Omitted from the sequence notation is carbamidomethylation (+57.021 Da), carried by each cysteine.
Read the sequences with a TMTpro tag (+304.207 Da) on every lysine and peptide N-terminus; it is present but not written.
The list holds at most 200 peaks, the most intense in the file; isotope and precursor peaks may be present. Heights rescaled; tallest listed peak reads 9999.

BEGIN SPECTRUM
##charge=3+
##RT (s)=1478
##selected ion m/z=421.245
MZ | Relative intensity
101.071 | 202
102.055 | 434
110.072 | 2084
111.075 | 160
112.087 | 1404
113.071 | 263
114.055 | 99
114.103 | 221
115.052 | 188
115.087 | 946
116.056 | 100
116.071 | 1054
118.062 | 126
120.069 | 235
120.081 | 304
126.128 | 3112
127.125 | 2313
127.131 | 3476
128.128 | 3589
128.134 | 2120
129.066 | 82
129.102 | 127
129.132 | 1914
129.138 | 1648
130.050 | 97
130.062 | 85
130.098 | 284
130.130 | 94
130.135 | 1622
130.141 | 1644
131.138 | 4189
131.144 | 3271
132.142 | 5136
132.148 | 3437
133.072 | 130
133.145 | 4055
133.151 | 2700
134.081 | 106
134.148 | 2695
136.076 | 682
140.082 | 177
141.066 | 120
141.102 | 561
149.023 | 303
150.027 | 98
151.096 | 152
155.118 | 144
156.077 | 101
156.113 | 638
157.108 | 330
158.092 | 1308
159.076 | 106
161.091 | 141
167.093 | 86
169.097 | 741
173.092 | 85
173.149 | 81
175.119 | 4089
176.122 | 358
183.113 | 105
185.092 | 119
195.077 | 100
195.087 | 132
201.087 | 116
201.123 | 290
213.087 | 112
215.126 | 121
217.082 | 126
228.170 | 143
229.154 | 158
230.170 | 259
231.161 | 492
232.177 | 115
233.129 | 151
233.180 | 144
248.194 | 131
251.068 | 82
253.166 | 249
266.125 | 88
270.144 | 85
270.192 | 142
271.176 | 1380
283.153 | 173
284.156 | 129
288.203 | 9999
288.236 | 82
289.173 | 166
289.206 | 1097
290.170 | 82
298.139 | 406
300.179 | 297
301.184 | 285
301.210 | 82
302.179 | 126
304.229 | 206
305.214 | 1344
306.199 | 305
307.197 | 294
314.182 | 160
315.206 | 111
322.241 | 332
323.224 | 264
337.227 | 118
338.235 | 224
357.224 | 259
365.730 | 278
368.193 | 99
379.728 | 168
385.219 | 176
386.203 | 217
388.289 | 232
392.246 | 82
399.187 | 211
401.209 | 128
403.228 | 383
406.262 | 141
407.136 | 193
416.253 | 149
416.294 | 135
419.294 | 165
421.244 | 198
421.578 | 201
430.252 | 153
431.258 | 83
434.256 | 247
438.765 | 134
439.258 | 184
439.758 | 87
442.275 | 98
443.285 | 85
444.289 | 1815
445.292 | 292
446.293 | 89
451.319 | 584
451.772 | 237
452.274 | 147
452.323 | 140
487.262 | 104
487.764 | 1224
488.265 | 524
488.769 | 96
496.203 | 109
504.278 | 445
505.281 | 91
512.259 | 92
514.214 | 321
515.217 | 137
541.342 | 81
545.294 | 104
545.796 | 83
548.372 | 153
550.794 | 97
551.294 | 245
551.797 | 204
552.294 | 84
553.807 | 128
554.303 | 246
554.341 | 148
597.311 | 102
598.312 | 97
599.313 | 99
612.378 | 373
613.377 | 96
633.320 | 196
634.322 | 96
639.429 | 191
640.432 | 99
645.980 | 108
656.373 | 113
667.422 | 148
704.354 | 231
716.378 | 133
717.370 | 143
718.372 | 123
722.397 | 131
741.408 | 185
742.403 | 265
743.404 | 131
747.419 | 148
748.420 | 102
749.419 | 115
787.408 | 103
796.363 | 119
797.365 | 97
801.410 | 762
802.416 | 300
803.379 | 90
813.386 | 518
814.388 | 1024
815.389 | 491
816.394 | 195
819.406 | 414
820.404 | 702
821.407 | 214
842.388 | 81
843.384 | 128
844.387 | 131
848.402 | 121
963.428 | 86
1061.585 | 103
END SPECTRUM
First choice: RPAETN[Deamidated]LR - 0.99
Mods: deamidation on N6
Theoretical neutral mass: 1260.7111 Da
Share of listed intensity explained: 72%
Bonds covered: 7 of 7
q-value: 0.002
Organism: Homo sapiens
Residues whose order the peaks leave open: none
Fragment ions:
imm(E) 102.055
imm(R-NH3) 112.087
reporter 126.128
reporter 127.125
reporter 127.131
reporter 128.128
reporter 128.134
reporter 129.132
reporter 129.138
reporter 130.130
reporter 130.135
reporter 130.141
reporter 131.138
reporter 131.144
reporter 132.142
reporter 132.148
reporter 133.145
reporter 133.151
reporter 134.148
PA-CO internal 141.102
y1-H2O 157.108
y1-NH3 158.092
PA internal 169.097
AE-CO internal 173.092
y1 175.119
y1 13C 176.122
AE internal 201.087
TN[Deamidated] internal 217.082
b1^2+ 231.161
y2-H2O 270.192
y2-NH3 271.176
y2 288.203
y2 13C 289.206
PAE internal 298.139
intact tag 305.214
b3-H2O^2+ 306.199
b3^2+ 315.206
b4^2+ 379.728
y3-H2O 385.219
y3-NH3 386.203
PAET internal 399.187
y7^2+ 401.209
y3 403.228
prec^3+ 421.244
prec^3+ 13C 421.578
b5^2+ 430.252
b6^2+ 487.764
b6^2+ 13C 488.265
b6^2+ 13C2 488.769
y4 504.278
y4 13C 505.281
PAETN[Deamidated] internal 514.214
PAETN[Deamidated] internal 13C 515.217
b2-NH3 541.342
b3-NH3 612.378
b3-NH3 13C 613.377
y5 633.320
y5 13C 634.322
y6 704.354
y7 801.410
y7 13C 802.416

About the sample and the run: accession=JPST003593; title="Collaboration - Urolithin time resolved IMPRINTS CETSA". The sample material stems from Homo sapiens. Sample conditions: strain: HEK293; material: cells; fraction: 2. Peptides were produced with trypsin as the protease. Acquisition details: instrument Q Exactive, fragmentation HCD.